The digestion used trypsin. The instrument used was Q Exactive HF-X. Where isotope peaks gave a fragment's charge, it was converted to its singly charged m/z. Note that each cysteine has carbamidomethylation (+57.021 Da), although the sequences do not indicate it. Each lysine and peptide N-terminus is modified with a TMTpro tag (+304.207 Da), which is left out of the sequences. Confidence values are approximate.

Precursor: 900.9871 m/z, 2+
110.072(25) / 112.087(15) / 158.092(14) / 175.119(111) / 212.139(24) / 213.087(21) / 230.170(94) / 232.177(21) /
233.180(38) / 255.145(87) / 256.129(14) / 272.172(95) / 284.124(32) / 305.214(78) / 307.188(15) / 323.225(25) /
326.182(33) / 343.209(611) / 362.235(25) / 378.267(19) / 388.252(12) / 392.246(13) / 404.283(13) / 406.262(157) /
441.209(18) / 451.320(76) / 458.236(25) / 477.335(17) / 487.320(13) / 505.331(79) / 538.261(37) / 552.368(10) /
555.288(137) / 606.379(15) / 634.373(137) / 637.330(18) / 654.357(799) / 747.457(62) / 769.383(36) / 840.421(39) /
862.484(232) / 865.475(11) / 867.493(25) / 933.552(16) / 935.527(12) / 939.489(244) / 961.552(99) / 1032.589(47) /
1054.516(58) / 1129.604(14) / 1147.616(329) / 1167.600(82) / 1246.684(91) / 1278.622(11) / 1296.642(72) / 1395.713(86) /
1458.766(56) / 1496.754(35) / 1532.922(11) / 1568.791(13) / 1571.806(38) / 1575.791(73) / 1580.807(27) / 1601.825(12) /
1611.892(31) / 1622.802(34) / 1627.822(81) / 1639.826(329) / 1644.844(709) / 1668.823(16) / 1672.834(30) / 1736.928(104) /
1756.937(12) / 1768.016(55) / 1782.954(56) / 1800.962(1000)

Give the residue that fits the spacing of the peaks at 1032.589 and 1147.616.
The interval measures 115.027 and matches aspartate (D), residue mass 115.027.

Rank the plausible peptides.
TVELDVADVPDAPR
Chance of being right: 0.99

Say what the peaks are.
175.119 [y1], 272.172 [y2], 343.209 [y3], 458.236 [y4], 555.288 [y5], 654.357 [y6], 769.383 [y7], 840.421 [y8], 939.489 [y9], 1054.516 [y10], 1167.600 [y11], 1296.642 [y12], 1395.713 [y13], 406.262 [b1], 505.331 [b2], 634.373 [b3], 747.457 [b4], 862.484 [b5], 961.552 [b6], 1032.589 [b7], 1147.616 [b8], 1246.684 [b9], 1458.766 [b11], 158.092 [y1-NH3], 255.145 [y2-NH3], 326.182 [y3-NH3], 441.209 [y4-NH3], 538.261 [y5-NH3], 637.330 [y6-NH3], 1278.622 [y12-H2O], 487.320 [b2-H2O], 1129.604 [b8-H2O], 378.267 [a1], 477.335 [a2], 606.379 [a3], 933.552 [a6], 1800.962 [parent], 213.087 [PD internal], 284.124 [PDA internal], 112.087 [immonium R-NH3], 305.214 [cleaved tag]